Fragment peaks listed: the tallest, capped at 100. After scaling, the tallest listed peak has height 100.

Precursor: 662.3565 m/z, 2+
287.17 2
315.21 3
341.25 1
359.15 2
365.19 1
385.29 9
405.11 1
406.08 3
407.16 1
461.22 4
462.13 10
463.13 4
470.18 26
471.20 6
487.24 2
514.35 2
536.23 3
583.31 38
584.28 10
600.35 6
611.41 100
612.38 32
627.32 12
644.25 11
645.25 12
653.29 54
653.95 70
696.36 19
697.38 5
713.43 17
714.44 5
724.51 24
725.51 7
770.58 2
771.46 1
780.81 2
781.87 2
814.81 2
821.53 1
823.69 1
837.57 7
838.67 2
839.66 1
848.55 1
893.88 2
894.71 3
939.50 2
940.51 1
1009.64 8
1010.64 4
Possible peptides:
#1 QWD[+57.0215]LLPEPIR (0.90)
Molecular formula: C61H94N16O17
Calculated monoisotopic mass: 1322.6983 Da
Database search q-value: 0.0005
Protein: SWI/SNF chromatin-remodeling complex subunit SWI1 (SWI1, P09547)
Taxon: Saccharomyces cerevisiae
Order not shown by the fragments: Q1-W2, P8-R10
Fragment matches: {"b2": 315.21, "y3": 385.29, "b3-NH3": 470.18, "b3-NH3 M+1": 471.20, "b3": 487.24, "y4": 514.35, "b4-NH3": 583.31, "b4-NH3 M+1": 584.28, "b4": 600.35, "y5": 611.41, "y5 M+1": 612.38, "prec-H2O²⁺": 653.29, "b5-NH3": 696.36, "b5-NH3 M+1": 697.38, "b5": 713.43, "b5 M+1": 714.44, "y6": 724.51, "y6 M+1": 725.51, "y7": 837.57, "y7 M+1": 838.67, "b7": 939.50, "b7 M+1": 940.51, "y8": 1009.64, "y8 M+1": 1010.64}

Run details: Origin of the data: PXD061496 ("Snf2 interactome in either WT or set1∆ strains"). The sample derives from Saccharomyces cerevisiae. The study asks whether the histone H3K4 methyltransferase complex SET1C/COMPASS interacts with and methylates the SWI/SNF remodeler subunit Snf2 in vivo. GFP-tagged Snf2 was affinity-purified with GFP nanobodies from wild-type and set1 deletion yeast strains (three biological replicates each, plus untagged controls), and co-purifying proteins and modifications were identified by LC-MS/MS. Recorded for this sample: material: Snf2-GFP affinity purification; extract: GFP nanobody pull-down, in-gel trypsin digest. The enzyme used for digestion was trypsin. The instrument used was Orbitrap Fusion. Low-resolution MS/MS; allow 0.5 m/z on fragment masses.